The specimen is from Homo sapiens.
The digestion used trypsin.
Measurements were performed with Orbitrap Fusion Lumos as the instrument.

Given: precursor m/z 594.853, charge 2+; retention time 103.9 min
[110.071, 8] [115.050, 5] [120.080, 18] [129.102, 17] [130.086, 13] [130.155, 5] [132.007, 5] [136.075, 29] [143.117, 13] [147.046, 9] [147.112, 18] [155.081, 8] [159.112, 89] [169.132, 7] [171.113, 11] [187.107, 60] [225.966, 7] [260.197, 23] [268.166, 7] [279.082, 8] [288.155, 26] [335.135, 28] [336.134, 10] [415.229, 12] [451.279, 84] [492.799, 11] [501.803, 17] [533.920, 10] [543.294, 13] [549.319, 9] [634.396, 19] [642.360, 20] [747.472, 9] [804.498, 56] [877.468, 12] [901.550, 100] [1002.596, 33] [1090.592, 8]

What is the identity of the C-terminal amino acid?
It is lysine (K).

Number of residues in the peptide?
It contains 11 residues.

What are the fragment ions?
147.112 y1, 260.197 y2, 634.396 y5, 747.472 y6, 804.498 y7, 901.550 y8, 451.279 y8^2+, 1002.596 y9, 501.803 y9^2+, 187.107 b2, 288.155 b3, 129.102 y1-H2O, 130.086 y1-NH3, 492.799 y9-H2O^2+, 159.112 a2, 143.117 internal-GL-CO, 155.081 internal-PG, 171.113 internal-GL, 268.166 internal-PGL, 543.294 internal-PGLFQ, 642.360 internal-PGLFQV, 120.080 Imm-F

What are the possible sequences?
SVTPGLFQVLK
Confidence: 0.99

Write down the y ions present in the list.
y1, y2, y5, y6, y7, y8 and y9.